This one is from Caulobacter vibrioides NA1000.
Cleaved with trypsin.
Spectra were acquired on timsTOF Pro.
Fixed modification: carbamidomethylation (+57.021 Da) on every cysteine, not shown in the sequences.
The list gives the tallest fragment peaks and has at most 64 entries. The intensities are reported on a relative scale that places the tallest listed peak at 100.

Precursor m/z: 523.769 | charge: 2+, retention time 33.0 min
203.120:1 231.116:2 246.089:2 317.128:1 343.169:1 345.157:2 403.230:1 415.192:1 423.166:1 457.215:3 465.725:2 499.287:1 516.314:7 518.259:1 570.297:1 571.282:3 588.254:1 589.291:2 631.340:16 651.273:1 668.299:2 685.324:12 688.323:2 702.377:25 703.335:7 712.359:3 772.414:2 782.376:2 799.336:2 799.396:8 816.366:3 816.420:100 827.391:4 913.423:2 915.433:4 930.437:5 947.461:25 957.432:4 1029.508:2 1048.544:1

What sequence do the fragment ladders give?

The 2+ precursor ion, m/z 523.769, has neutral mass 1045.523 Da.

Here is the y series, read from the C-terminus and starting from water plus a proton (19.018):
y(n) 516.314: +497.296 = an unassigned stretch
y(n) 631.340: +115.026 = D
y(n) 702.377: +71.037 = A
y(n) 816.420: +114.043 = N
y(n) 947.461: +131.041 = M
Last y ion to MH+: 99.07 = V

b series from the N-terminal end, starting value H+ (1.007):
b2 231.116: +230.109 = a gap consistent with E + T, or M + V
b3 345.157: +114.041 = N
b(n) 915.433: +570.276 = an unassigned stretch
From the end of the b ladder to the whole peptide (MH+, less water): 113.09 = L/I

Given the precursor mass, the b ion at 915.433 and the y ion at 516.314 break bonds that are 384.21 apart: an unassigned stretch

Together the steps give VMNAD[384.21 Da]L, with each open stretch written as its mass. L stands for leucine or isoleucine, which have the same mass.

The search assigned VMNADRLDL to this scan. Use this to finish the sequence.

384.21 = RLD (calculated 384.212)
Peptide mass: 1045.523 Da (calculated).

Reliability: 98%
Assignments: 203.120 is a2+, 231.116 is b2+, 246.089 is int. MN, 317.128 is int. MNA, 345.157 is b3+, 457.215 is int. NADR, 465.725 is y8-NH3++, 499.287 is y4-NH3+, 516.314 is y4+, 631.340 is y5+, 702.377 is y6+, 799.396 is y7-NH3+, 816.420 is y7+, 915.433 is b8+, 930.437 is y8-NH3+, 947.461 is y8+